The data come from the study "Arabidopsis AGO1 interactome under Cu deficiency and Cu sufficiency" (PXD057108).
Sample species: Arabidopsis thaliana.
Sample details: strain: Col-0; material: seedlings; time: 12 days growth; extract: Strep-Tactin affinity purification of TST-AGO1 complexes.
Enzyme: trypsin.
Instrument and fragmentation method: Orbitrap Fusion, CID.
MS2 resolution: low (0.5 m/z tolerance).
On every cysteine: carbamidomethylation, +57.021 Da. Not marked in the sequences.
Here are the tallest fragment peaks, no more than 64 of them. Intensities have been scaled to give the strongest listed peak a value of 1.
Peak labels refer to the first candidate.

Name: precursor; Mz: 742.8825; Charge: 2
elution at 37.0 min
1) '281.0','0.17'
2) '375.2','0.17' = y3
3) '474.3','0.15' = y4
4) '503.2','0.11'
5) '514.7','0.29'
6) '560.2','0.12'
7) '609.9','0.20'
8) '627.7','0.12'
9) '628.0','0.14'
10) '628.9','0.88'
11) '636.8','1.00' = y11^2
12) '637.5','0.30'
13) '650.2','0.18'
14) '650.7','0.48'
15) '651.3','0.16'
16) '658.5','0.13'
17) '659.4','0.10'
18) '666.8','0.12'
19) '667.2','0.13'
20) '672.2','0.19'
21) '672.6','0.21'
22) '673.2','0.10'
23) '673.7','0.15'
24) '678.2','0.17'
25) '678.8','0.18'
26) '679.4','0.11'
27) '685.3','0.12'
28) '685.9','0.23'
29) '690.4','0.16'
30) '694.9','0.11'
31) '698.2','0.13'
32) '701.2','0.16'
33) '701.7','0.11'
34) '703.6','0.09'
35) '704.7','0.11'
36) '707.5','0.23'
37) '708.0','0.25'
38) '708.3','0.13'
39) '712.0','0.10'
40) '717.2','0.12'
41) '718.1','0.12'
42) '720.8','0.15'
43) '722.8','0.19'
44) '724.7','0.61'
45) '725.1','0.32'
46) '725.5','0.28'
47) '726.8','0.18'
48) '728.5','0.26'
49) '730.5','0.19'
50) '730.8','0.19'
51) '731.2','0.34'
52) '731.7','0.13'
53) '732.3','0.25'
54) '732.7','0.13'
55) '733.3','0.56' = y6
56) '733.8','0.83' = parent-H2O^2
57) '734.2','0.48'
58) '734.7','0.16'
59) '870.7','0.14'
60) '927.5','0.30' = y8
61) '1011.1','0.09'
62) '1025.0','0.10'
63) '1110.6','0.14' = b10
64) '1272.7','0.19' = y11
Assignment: LVSEEGHCVVSLR
Confidence in the match: 0.99
Modifications: only the fixed ones
Formula: C62H105N19O21S
Monoisotopic mass: 1483.7453 Da
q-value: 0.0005
Neutral mass: 1483.750 Da